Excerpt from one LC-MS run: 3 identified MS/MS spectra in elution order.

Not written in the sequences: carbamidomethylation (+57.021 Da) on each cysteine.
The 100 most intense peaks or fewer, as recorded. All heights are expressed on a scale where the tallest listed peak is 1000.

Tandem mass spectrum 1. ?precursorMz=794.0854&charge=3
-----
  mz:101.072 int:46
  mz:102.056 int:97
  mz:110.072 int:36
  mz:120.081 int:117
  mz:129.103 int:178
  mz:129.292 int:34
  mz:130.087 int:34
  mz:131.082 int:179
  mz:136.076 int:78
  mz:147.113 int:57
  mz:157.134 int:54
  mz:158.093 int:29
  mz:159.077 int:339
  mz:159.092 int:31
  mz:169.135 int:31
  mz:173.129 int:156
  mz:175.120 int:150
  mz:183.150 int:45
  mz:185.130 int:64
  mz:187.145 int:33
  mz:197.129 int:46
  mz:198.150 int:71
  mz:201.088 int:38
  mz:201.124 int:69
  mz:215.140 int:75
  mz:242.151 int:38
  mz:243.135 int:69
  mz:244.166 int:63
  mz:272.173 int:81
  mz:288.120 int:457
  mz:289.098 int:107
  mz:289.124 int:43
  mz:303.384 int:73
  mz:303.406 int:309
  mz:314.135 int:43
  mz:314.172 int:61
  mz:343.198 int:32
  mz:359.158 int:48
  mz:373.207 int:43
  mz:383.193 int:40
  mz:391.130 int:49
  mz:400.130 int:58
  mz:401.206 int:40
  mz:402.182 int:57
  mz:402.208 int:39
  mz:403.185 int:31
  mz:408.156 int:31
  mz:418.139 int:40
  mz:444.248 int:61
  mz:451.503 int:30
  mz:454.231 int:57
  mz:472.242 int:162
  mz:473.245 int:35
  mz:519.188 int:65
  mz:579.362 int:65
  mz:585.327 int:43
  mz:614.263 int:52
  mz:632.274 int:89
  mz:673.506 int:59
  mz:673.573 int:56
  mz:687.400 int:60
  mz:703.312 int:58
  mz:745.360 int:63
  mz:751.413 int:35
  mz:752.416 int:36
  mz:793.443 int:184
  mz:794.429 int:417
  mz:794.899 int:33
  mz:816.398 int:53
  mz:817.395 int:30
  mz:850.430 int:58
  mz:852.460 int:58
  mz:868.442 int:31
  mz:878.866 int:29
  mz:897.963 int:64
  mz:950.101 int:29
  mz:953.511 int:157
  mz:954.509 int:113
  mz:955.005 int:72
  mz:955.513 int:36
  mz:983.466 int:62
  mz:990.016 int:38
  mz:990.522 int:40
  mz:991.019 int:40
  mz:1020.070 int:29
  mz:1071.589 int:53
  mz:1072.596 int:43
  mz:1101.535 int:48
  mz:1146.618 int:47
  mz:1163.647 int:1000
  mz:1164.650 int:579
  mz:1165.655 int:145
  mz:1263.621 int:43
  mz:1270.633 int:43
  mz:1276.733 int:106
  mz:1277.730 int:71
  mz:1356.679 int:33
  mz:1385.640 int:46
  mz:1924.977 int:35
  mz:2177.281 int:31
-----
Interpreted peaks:
1163.647 → y10
1164.650 → y10 M+1
288.120 → b3
159.077 → b2
131.082 → a2
472.242 → b5
953.511 → y8
175.120 → y1
1165.655 → y10 M+2
954.509 → y8 M+1
289.098 → int(CQ)
1276.733 → y11
102.056 → imm E
136.076 → imm Y
215.140 → int(IT)
1277.730 → y11 M+1
243.135 → int(EI)
519.188 → int(TECQ)
579.362 → y4
185.130 → int(IA)
897.963 → y15^2
444.248 → a5
314.172 → int(AEI)
852.460 → y7
400.130 → int(ECQ-H2O)
402.182 → int(CQL)
454.231 → b5-H2O
157.134 → int(IA-CO)
391.130 → int(TEC)
101.072 → imm Q
197.129 → int(IT-H2O)
289.124 → b3 M+1
373.207 → a4
585.327 → b6
401.206 → b4
991.019 → y17^2 M+2
383.193 → b4-H2O
990.522 → y17^2 M+1
418.139 → int(ECQ)
990.016 → y17^2
201.088 → int(AE)
242.151 → int(QL)
955.513 → y8 M+2
752.416 → y6 M+1
473.245 → b5 M+1
751.413 → y6
187.145 → int(IT-CO)
403.185 → int(CQL) M+1
158.093 → y1-NH3
Rank 1: SAEIAITECQLPITTGDYLKR selected as M+1 - very strong
Calculated mass: 2378.2152 Da
Backbone bonds with an ion: 12 of 20
Taxon: Drosophila melanogaster
Residues the ladder does not order: S1-A2, T7-Q10, P12-I13, G16-D17, Y18-K20

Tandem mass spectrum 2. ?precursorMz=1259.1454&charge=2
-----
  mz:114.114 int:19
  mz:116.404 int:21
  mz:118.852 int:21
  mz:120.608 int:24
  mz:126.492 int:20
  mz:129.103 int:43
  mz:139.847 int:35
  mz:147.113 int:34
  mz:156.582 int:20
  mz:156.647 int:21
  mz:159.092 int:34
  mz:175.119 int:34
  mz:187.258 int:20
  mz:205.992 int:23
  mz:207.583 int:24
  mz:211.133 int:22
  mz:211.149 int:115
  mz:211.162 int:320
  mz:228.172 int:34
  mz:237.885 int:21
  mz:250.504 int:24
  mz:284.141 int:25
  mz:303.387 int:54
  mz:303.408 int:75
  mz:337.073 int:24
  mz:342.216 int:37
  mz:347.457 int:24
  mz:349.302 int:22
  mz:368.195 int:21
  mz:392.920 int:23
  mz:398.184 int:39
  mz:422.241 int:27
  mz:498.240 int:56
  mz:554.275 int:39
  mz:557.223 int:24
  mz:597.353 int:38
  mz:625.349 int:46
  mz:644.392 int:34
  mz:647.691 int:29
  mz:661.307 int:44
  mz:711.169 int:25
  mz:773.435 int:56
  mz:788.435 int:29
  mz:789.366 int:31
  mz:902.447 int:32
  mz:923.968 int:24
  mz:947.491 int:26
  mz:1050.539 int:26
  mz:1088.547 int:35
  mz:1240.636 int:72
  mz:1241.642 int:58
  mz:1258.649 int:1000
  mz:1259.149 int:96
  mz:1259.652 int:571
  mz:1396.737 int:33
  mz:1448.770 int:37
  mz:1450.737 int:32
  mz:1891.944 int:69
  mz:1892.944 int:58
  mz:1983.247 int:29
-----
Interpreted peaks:
1258.649 → p^2
1259.149 → p^2 M+1
1240.636 → b11-H2O
1891.944 → y17
1241.642 → b11-H2O M+1
1892.944 → y17 M+1
498.240 → y4
625.349 → b5
661.307 → y5
129.103 → y1-H2O
398.184 → int(NPW)
597.353 → a5
342.216 → b3
159.092 → imm W
228.172 → b2
147.113 → y1
902.447 → y7
789.366 → y6
422.241 → b4-NH3
1050.539 → b9
Rank 1: VKNPWPNVDAHSGVLLQYYGMK selected as M+1 - strong
Calculated mass: 2515.2682 Da
Backbone bonds with an ion: 9 of 21
Residues the ladder does not order: V1-K2, P4-W5, P6-D9, A10-L15, Y19-M21

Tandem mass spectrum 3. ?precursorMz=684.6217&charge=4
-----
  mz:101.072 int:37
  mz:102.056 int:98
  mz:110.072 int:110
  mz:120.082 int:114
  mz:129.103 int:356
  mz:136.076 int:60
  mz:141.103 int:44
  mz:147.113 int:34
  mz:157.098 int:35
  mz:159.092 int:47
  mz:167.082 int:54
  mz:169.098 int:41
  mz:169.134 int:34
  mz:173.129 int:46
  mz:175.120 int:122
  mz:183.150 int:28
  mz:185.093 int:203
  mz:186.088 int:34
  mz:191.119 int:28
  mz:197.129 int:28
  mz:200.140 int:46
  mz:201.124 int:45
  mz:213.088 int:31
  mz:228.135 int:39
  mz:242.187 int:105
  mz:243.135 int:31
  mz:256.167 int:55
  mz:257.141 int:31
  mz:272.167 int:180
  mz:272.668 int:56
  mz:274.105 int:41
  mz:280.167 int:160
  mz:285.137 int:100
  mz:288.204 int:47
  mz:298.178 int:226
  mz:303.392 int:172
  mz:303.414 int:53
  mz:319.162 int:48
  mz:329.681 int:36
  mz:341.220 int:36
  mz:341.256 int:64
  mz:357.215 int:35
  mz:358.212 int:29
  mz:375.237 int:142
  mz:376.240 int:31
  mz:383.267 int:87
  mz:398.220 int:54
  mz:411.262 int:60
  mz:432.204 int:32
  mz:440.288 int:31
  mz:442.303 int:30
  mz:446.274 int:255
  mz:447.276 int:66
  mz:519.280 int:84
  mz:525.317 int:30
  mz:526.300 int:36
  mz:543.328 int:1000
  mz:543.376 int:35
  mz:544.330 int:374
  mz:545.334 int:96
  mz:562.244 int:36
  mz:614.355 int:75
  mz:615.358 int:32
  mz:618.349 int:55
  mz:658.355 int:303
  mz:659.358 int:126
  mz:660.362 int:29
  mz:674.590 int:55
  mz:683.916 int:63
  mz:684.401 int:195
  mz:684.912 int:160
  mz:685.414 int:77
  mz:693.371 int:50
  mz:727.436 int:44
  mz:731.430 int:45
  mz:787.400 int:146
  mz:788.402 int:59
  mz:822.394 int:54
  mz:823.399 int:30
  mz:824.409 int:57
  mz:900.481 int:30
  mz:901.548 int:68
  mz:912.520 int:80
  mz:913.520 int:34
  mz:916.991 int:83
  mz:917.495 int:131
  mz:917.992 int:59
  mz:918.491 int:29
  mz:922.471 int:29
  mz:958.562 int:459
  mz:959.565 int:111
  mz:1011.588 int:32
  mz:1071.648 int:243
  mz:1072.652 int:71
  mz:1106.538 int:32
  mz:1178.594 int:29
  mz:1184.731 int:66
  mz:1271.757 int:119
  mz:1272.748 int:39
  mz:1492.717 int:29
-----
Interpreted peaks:
543.328 → y5
544.330 → y5 M+1
658.355 → y6
446.274 → y4
185.093 → int(DP-CO)
272.167 → y5^2
787.400 → y7
375.237 → y3
917.495 → b16^2 M+1
659.358 → y6 M+1
175.120 → y1
120.082 → imm F
110.072 → imm H
242.187 → b2
285.137 → int(FH)
102.056 → imm E
545.334 → y5 M+2
916.991 → b16^2
912.520 → b9
614.355 → b6
447.276 → y4 M+1
341.256 → b3
136.076 → imm Y
788.402 → y7 M+1
917.992 → b16^2 M+2
272.668 → y5^2 M+1
398.220 → int(LFH)
288.204 → y2
173.129 → int(VT-CO)
200.140 → int(QV-CO)
201.124 → int(VT)
727.436 → b7
141.103 → int(PA-CO)
274.105 → int(TGD)
169.098 → int(PA)
228.135 → int(QV)
101.072 → imm Q
526.300 → y5-NH3
562.244 → int(HFYN)
329.681 → y6^2
341.220 → int(QVL)
913.520 → b9 M+1
186.088 → int(GQ)
1011.588 → b10
615.358 → b6 M+1
432.204 → int(FHF)
243.135 → int(LE)
376.240 → y3 M+1
257.141 → int(FH-CO)
213.088 → int(DP)
900.481 → y8
525.317 → y5-H2O
442.303 → b4
358.212 → y3-NH3
660.362 → y6 M+2
918.491 → b16^2 M+3
Rank 1: LKVTGDLGQVLFHFYNLEDPASIR selected as M+3 - very strong
Calculated mass: 2731.4334 Da
Backbone bonds with an ion: 15 of 23
Residues the ladder does not order: L1-K2, G5-D6, G8-Q9, L11-N16

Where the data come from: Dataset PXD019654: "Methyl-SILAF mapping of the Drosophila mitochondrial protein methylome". The sample derives from Drosophila melanogaster. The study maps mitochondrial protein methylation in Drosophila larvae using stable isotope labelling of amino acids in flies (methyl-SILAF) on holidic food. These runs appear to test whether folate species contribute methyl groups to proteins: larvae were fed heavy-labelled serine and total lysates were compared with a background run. Enzyme: trypsin. For these spectra the fragmentation method was HCD.